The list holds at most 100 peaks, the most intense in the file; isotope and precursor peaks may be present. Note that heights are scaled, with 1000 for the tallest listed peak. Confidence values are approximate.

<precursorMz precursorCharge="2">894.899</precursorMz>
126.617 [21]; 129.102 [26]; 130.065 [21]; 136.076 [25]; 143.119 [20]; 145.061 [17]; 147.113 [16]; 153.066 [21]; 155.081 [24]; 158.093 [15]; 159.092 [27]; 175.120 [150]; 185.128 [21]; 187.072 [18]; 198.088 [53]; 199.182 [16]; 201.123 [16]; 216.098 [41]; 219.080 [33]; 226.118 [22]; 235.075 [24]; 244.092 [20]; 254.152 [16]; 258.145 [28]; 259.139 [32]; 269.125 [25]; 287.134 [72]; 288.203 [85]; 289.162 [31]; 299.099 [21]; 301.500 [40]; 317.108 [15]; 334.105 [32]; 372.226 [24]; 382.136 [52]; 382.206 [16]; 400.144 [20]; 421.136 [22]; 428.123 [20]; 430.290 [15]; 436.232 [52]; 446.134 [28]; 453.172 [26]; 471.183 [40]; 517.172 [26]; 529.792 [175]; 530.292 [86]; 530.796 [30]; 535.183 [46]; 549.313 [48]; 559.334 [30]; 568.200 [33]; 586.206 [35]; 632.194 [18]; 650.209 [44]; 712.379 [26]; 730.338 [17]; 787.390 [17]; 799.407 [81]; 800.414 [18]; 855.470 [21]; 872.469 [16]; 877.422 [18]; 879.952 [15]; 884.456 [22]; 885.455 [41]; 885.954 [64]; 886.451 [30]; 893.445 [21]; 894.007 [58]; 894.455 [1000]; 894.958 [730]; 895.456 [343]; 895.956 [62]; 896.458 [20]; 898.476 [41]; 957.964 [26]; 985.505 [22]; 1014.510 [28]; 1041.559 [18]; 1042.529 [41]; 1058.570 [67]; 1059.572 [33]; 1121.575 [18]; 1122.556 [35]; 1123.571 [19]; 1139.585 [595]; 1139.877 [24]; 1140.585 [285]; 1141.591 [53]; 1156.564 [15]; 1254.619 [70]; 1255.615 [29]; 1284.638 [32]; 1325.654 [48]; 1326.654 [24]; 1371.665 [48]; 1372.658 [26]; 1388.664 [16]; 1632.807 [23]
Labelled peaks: y1+ +R 175.120, y2+ +N 289.162, y3+ +F 436.232, y4+ +L 549.313, y5+ +Y 712.379, y6+ +S 799.407, y7+ +V 898.476, y8+ +S 985.505, y9+ +G 1042.529, y10+ +P 1139.585, y11+ +D 1254.619, y12+ +A 1325.654, b4+ 317.108, b6+ +M[Oxidation]A 535.183, b7+ +D 650.209, y1-NH3+ 158.093, y10-H2O+ 1121.575, y10-NH3+ 1122.556, b4-H2O+ 299.099, b5-CH4SO+ 400.144, b5-H2O+ 446.134, b6-CH4SO+ 471.183, b6-H2O+ 517.172, b7-CH4SO+ 586.206, b7-H2O+ 632.194, a2+ 145.061, int PG 155.081, int AD 187.072, int M[Oxidation]A 219.080, int SM[Oxidation] 235.075, int M[Oxidation]AD 334.105, int SM[Oxidation]AD 421.136, Imm-Y 136.076, y6+ 13C 800.414, y10+ 13C 1140.585, y10+ 13C2 1141.591, y11+ 13C 1255.615, y12+ 13C 1326.654
Sequence: N[Deamidated]GGSM[Oxidation]ADPGSVSYLFNR (98%)
Modifications: deamidation on N1 and oxidation on M5 | Monoisotopic mass: 1787.7785 Da | Bonds covered: 13 of 16 | From protein: Probable transcriptional regulatory protein OGH68_06250 (OGH68_06250, A0ABY6I4B4) | Species: Streptomyces peucetius | Observed mass: 1787.783 Da

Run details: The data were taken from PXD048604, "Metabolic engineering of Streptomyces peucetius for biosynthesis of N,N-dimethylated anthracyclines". The sample originates from Streptomyces peucetius subsp. caesius. Enzyme: trypsin. The measurements used Q Exactive HF as the mass spectrometer and HCD for fragmentation.